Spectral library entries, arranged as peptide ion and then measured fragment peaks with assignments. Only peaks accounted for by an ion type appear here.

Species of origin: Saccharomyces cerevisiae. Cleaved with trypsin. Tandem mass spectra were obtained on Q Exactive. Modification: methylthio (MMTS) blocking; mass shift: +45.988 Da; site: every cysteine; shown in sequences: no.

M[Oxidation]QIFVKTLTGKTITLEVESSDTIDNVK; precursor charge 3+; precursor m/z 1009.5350
212.102	14	b2-CH4SO
276.100	88	b2
325.186	17	b3-CH4SO
360.222	34	y3
389.184	93	b3
475.251	21	y4
536.252	18	b4
635.322	13	b5
689.382	17	y6
804.402	14	y7
891.438	41	y8
978.471	100	y9
1107.507	97	y10
1206.596	76	y11
1335.632	74	y12
1448.719	20	y13
1549.757	41	y14
Match confidence: secure

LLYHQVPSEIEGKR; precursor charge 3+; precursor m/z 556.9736
136.075	42	Y immonium
167.081	20	int PS-H2O
175.119	59	y1
185.091	19	int PS
199.071	12	int SE-H2O
199.180	46	a2
217.082	8	int SE
227.174	24	b2
236.137	8	y4-H2O^2+
266.124	23	int HQ
273.135	8	int YH-CO
301.128	37	int YH
301.685	9	y5^2+
360.235	72	y3
365.194	7	int HQV
429.188	27	int YHQ
458.251	36	y8^2+
489.276	100	y4
527.298	9	b4
528.258	9	int YHQV
542.272	8	int LYHQ
602.362	63	y5
640.338	11	y11^2+
655.359	42	b5
726.429	8	a6
731.403	36	y6
754.423	63	b6
778.410	10	y13^2+
818.436	56	y7
915.489	82	y8
1014.559	10	y9
1142.614	10	y10
Match confidence: secure

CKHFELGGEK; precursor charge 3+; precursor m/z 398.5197
84.045	26	E-H2O immonium
84.081	64	K-NH3 immonium
86.097	100	L/I immonium
87.055	5	int GG-CO
102.055	16	E immonium
110.071	20	H immonium
115.050	5	int GG
120.081	52	F immonium
122.009	9	a1
129.102	56	y1-H2O
130.086	34	y1-NH3
147.112	43	y1
171.112	4	int LG
187.071	6	int GE
244.092	4	int GGE
249.122	4	int FE-CO
258.143	10	y2-H2O
266.162	4	int KH
277.117	4	int FE
285.133	5	int HF
333.176	11	y3
390.197	48	y4
458.729	5	y8^2+
485.269	5	y5-H2O
503.279	23	y5
614.312	5	y6-H2O
632.320	6	y6
779.386	5	y7
Match confidence: secure

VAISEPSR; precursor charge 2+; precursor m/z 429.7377
70.066	16	P immonium
72.081	32	V immonium
84.045	7	E-H2O immonium
86.097	100	L/I immonium
102.055	5	E immonium
112.087	6	R-NH3 immonium
143.118	27	a2
157.108	3	y1-H2O
157.133	6	int AI-CO
158.092	12	y1-NH3
171.112	16	b2
173.128	19	int IS-CO
175.119	76	y1
183.112	12	int IS-H2O
185.128	4	int AI
201.123	15	int IS
342.176	4	y3-NH3
359.203	14	y3
488.246	3	y4
575.276	22	y5
688.362	11	y6
759.395	5	y7
Match confidence: secure

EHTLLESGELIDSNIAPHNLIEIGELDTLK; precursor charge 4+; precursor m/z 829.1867
229.117	19	int ID
235.117	8	int PH
243.132	5	int LE
260.194	6	y2
267.107	8	b2
274.100	7	int ESG
317.107	5	int DSN
349.159	7	int PHN
350.142	6	b3-H2O
361.241	17	y3
368.154	8	b3
430.189	19	int IDSN
463.228	15	b4-H2O
476.268	16	y4
481.235	8	b4
576.313	16	b5-H2O
589.349	14	y5
594.321	24	b5
705.359	14	b6-H2O
723.365	27	b6
747.901	12	y13^2+
775.413	69	y7
787.926	5	y14-NH3^2+
796.437	31	y14^2+
810.389	7	b7
831.946	18	y15^2+
849.393	13	b8-H2O
867.420	20	b8
888.493	32	y8
978.447	21	b9-H2O
989.029	7	y18^2+
996.456	100	b9
1017.537	46	y9
1046.544	30	y19^2+
1091.532	7	b10-H2O
1092.526	7	b20^2+
1103.080	7	y20^2+
1103.583	14	y20^2+ isotope
1109.542	64	b10
1130.620	26	y10
1213.615	5	b22^2+
1243.709	8	y11
1289.635	14	b24-H2O^2+
1357.742	21	y12
1591.862	45	y14
Match confidence: secure